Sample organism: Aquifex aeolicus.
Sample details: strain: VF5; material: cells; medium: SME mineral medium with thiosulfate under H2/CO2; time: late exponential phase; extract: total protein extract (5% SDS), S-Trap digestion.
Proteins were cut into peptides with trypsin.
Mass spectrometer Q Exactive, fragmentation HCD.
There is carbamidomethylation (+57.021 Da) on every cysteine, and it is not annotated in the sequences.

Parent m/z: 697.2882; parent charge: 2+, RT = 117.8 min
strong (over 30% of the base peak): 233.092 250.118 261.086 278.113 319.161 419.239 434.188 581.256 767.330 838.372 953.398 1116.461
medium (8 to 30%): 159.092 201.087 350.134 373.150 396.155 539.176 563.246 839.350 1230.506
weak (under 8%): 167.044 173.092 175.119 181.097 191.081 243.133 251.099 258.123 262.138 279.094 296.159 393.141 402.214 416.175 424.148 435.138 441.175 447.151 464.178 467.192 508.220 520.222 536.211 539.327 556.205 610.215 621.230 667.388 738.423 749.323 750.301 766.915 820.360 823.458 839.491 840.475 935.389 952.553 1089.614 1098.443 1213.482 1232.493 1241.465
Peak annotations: imm W at 159.092 | a2 at 250.118 | int AW at 258.123 | b2-NH3 at 261.086 | y2 at 262.138 | b2 at 278.113 | y3 at 319.161 | int YDA at 350.134 | int DAW at 373.150 | int NYD at 393.141 | y4-H2O at 416.175 | b3-NH3 at 424.148 | y4 at 434.188 | b3 at 441.175 | int NYDA at 464.178 | int DAWF at 520.222 | int YDAW at 536.211 | b4-NH3 at 539.176 | b4 at 556.205 | y5-H2O at 563.246 | y5 at 581.256 | b5-NH3 at 610.215 | y6-H2O at 749.323 | y6-NH3 at 750.301 | y6 at 767.330 | y7-H2O at 820.360 | y7 at 838.372 | y8-H2O at 935.389 | y8 at 953.398 | y9-H2O at 1098.443 | y9 at 1116.461 | y10-NH3 at 1213.482 | y10 at 1230.506
Rank 1: YNYDAWFN(deam)GDK
Certainty: 0.99
PTMs: deamidation on N8; Calculated mass: 1392.5622 Da; Explained intensity: 73%; Cleavages seen: 9 of 10; Source protein: Flavocytochrome C sulfide dehydrogenase (dhsU, O66598); Residues: 148-158; Species: Aquifex aeolicus; Observed mass: 1392.562 Da; Order not fixed by the main ion series: D10-K11